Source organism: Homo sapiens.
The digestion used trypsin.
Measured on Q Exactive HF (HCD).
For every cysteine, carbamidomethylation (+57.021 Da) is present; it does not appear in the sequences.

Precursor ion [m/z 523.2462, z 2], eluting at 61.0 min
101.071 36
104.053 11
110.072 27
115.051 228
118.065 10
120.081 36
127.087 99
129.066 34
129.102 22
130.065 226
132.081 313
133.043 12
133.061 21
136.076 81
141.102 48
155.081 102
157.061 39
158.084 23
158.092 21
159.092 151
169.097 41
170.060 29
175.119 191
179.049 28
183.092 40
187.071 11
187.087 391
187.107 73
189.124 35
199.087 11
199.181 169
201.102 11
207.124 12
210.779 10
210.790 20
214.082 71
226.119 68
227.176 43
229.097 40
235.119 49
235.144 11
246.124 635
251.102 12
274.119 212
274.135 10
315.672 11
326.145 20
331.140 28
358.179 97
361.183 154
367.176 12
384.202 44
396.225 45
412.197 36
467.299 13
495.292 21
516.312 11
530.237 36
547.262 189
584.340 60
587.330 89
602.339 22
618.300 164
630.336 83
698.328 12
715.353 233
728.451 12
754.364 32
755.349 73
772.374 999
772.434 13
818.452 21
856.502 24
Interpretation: SWGPAWGER
Probability correct: 99%
Next best: none found
Molecular formula: C48H64N14O13
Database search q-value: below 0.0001
Organism: Homo sapiens
Precursor neutral mass: 1044.478 Da
Termini: one end was not made by the enzyme
Interpreted peaks: 127.087 [int GP-CO], 141.102 [int PA-CO], 155.081 [int GP], 158.092 [y1-NH3], 159.092 [W immonium], 169.097 [int PA], 175.119 [y1], 187.071 [int GE], 226.119 [int GPA], 246.124 [a2], 274.119 [b2], 274.135 [y4 2+], 331.140 [b3], 358.179 [y6 2+], 361.183 [y3], 412.197 [int WGPA], 530.237 [y4-NH3], 547.262 [y4], 618.300 [y5], 698.328 [y6-NH3], 715.353 [y6], 754.364 [y7-H2O], 755.349 [y7-NH3], 772.374 [y7]